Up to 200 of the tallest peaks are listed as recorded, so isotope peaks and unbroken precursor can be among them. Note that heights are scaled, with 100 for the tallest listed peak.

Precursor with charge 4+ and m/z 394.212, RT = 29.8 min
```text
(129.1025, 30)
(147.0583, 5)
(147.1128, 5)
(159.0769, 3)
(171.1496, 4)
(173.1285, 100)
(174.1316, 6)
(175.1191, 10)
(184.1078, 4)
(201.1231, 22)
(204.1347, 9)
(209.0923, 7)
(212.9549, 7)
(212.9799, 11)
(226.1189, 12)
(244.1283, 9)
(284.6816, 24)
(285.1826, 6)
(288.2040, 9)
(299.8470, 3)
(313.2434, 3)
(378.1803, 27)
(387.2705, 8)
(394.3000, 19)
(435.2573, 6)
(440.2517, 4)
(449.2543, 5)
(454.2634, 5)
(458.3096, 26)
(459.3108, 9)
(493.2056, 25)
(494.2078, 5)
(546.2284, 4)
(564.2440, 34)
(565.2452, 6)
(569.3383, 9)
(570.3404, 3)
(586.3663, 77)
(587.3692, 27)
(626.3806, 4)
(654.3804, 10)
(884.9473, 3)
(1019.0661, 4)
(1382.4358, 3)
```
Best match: DKPLKDVTIADC(+71.04)GK, probability 99%
Modifications: propionamide on C12
Chemical formula: C67H116N18O23S
Intensity explained: 31%
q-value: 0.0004
Precursor neutral mass: 1572.819 Da
Order not fixed by the main ion series: D1-K2, P3-L4, K5-T8
Peak identities:
129.1025	y1-H2O
147.1128	y1
204.1347	y2
226.1189	b2-H2O
244.1283	b2
378.1803	y3
440.2517	b8-H2O 2+
449.2543	b8 2+
454.2634	b4
493.2056	y4
494.2078	y4 iso1
546.2284	y5-H2O
564.2440	y5
565.2452	y5 iso1
654.3804	internal PLKDVT

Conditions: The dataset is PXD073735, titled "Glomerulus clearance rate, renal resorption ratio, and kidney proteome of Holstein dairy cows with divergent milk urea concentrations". Derived from Bos taurus. Sample conditions: strain: German Holstein; material: kidney cortex and medulla; medium: total mixed ration, 15% crude protein. Digestion of the proteins employed trypsin. Measurements were performed with Q Exactive HF as the instrument.